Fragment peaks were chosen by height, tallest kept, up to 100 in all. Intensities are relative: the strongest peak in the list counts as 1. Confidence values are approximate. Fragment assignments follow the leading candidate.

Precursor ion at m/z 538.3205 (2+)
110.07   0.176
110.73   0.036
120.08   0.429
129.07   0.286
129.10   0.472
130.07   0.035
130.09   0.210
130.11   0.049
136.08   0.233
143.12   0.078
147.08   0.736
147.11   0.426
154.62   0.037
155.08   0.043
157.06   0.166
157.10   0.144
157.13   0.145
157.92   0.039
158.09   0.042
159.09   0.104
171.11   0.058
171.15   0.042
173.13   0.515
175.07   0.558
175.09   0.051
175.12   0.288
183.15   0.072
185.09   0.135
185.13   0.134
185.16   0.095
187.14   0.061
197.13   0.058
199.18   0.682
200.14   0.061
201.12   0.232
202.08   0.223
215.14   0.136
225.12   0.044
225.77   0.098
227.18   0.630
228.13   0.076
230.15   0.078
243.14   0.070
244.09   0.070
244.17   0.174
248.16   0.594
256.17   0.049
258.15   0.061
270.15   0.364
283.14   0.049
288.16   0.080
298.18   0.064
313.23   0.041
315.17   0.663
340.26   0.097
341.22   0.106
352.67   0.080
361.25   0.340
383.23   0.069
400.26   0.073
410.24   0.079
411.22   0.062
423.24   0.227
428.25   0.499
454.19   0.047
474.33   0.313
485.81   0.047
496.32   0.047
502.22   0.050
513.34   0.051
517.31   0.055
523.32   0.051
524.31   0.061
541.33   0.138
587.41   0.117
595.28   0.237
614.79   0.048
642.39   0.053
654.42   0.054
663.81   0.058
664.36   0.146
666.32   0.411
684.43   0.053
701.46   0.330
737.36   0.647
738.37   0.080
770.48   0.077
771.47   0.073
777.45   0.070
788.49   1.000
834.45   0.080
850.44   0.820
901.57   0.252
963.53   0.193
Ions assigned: 788.49: y7; 147.08: a2; 315.17: internal LSN; 248.16: y2; 175.07: b2; 428.25: internal LSNL; 129.10: y1-H2O; 147.11: y1; 270.15: b3-H2O; 361.25: y3; 701.46: y6; 474.33: y4; 901.57: y8; 130.09: y1-NH3; 157.06: b2-H2O; 587.41: y5; 341.22: internal NLL; 340.26: internal LLI; 288.16: b3; 230.15: y2-H2O; 770.48: y7-H2O; 771.47: y7-NH3; 684.43: y6-NH3; 130.11: y1-H2O isotope
Potential peptides:
  SSLSNLLITK (99%)
Modifications: none
Molecular formula: C47H86N12O16
Precursor mass error: -1.9 ppm
Intensity explained: 43%
Bonds covered: 8 of 9
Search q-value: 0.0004

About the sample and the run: Digestion was done with trypsin. Fragmentation mode: HCD.